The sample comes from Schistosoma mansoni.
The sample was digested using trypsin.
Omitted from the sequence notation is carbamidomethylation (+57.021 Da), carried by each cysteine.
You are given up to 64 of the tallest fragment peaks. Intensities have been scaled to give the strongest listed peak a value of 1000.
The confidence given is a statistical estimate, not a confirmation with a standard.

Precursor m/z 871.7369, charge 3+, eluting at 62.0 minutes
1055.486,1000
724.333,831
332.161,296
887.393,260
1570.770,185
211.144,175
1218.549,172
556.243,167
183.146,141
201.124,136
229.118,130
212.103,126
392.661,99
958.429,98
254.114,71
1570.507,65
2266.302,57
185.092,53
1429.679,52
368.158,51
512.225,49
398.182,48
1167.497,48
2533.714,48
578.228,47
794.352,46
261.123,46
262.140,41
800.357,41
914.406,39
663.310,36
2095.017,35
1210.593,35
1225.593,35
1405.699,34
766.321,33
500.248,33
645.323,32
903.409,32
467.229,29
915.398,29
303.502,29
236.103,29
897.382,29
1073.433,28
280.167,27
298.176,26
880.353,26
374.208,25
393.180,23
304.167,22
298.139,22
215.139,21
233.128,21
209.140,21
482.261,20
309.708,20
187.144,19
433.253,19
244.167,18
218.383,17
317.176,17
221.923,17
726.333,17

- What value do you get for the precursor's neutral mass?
  With 1.00728 as the proton mass, (m/z − 1.00728) × 3 = 2612.189 Da.

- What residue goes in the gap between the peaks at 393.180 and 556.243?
  Subtraction gives 163.063, which matches the residue mass of tyrosine (Y) (163.063).

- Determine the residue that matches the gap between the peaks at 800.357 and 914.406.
  Between the peaks lies a gap of 114.049, matching asparagine (N), for which the residue mass is 114.043.

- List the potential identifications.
  VESSPNWNPSSPIYPAYPAYMDK
Certainty: 99%

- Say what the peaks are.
  185.092: internal-SP; 201.124: a2; 211.144: internal-PI; 212.103: internal-PN; 229.118: b2; 233.128: internal-YP-28; 261.123: internal-YP; 262.140: y2; 280.167: internal-SPI-18; 298.139: b3-18; 298.176: internal-SPI; 332.161: internal-YPA; 374.208: internal-PIY; 393.180: y3; 398.182: internal-PNW; 482.261: internal-PSSPI; 500.248: internal-PAYPA; 512.225: internal-PNWN; 556.243: y4; 578.228: internal-PAYMD; 645.323: internal-PSSPIY; 663.310: internal-PAYPAY; 724.333: y6; 800.357: b7; 887.393: y7; 914.406: b8; 958.429: y8; 1055.486: y9; 1167.497: b11-18; 1218.549: y10

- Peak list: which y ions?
  y2, y3, y4, y6, y7, y8, y9 and y10.

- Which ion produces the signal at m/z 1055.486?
  The ion observed at m/z 1055.486 is y9. It represents the last 9 residues (PAYPAYMDK), charge 1+.

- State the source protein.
  PDZ domain-containing protein (A0A3Q0KR42), residues 390 to 412 (shared; other genes: 2).

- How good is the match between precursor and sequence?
  The theoretical m/z is 871.7371, which gives an error of -0.2 ppm.